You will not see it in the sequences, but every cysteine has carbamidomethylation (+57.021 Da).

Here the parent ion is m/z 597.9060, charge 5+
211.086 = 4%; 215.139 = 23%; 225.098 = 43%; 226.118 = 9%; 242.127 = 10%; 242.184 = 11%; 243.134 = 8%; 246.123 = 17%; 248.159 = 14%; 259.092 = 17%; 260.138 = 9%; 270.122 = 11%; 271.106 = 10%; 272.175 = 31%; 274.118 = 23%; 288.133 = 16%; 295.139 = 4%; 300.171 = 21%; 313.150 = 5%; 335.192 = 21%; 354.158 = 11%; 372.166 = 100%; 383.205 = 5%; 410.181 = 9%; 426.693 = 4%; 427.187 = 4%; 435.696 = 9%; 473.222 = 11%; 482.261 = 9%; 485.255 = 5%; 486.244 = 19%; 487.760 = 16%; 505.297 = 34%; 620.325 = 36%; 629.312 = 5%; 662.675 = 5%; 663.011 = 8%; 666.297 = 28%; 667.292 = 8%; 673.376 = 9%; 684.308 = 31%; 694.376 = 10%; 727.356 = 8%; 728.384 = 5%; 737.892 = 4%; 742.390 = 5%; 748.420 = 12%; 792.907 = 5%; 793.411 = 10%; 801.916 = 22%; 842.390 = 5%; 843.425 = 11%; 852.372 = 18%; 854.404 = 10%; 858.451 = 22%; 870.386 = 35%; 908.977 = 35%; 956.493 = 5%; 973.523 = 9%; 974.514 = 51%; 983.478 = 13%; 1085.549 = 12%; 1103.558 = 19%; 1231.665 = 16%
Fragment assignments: 215.139 (internal TI), 225.098 (b2), 226.118 (internal PQ), 242.184 (internal LK), 243.134 (internal IE), 246.123 (internal SW-CO), 248.159 (y2), 259.092 (internal EE), 260.138 (internal WT-CO), 270.122 (internal WT-H2O), 272.175 (internal WL-CO), 274.118 (internal SW), 288.133 (internal WT), 295.139 (internal PQS-H2O), 300.171 (internal WL), 313.150 (internal PQS), 335.192 (y3), 354.158 (b3-H2O), 372.166 (b3), 426.693 (b7-H2O²⁺), 427.187 (b7-NH3²⁺), 435.696 (b7²⁺), 473.222 (internal TIEE), 487.760 (y9²⁺), 505.297 (y5), 620.325 (y6), 666.297 (b6-H2O), 667.292 (b6-NH3), 684.308 (b6), 728.384 (y13-H2O²⁺), 748.420 (y7), 792.907 (y14-H2O²⁺), 793.411 (y14-NH3²⁺), 801.916 (y14²⁺), 842.390 (a7), 852.372 (b7-H2O), 858.451 (y15²⁺), 870.386 (b7), 908.977 (y16²⁺), 956.493 (y9-H2O), 974.514 (y9), 983.478 (b8), 1085.549 (y10-H2O), 1103.558 (y10), 1231.665 (y11)
Interpretation: SHFPQSWLWTIEELKEPEKN(deam)GISTK, probability 0.99
Mods: deamidation on N20
Formula: C137H205N33O42
Calculated mass: 2984.4920 Da
Bond coverage: 16 of 24
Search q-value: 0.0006
Measured neutral mass: 2984.494 Da

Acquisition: The proteins underwent trypsin digestion. For these measurements the instrument was Q Exactive Plus.